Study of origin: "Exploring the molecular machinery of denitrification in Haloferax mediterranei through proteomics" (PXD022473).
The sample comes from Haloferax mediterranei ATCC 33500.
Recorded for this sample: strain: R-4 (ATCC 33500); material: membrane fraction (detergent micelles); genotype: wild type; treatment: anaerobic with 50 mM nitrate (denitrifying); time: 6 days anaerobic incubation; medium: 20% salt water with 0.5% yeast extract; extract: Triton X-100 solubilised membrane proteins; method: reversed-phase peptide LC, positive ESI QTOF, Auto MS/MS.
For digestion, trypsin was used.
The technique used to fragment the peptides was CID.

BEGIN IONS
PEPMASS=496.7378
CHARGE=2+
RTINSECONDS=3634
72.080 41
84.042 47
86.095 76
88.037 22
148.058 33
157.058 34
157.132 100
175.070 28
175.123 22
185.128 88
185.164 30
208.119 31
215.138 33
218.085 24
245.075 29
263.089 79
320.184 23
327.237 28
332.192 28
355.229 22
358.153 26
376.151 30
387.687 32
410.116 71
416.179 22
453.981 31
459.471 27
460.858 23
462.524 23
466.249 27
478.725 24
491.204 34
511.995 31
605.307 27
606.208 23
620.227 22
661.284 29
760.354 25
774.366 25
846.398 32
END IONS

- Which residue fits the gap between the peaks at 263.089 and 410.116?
  Peak-to-peak difference 147.027; matches methionine (M) with oxidation, residue mass 147.035.

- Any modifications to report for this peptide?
  Yes, report oxidation on M7.

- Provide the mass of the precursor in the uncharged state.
  Multiplying (m/z − 1.00728) by 2 gives a neutral mass of 991.461 Da.

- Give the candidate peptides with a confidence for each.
  AIGIDLM[Oxidation]DE
Confidence: almost certain
Alternatives: none found

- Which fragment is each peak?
  imm(E-H2O)	84.042
imm(L/I)	86.095
imm(D)	88.037
y(1)	148.058
a(2)	157.132
b(2)	185.128
y(2)-H2O	245.075
y(2)	263.089
a(4)	327.237
b(4)	355.229
internal DLM[Oxidation]	376.151
y(3)	410.116
y(5)-H2O	620.227

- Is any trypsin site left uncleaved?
  No.

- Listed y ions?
  y1, y2 and y3.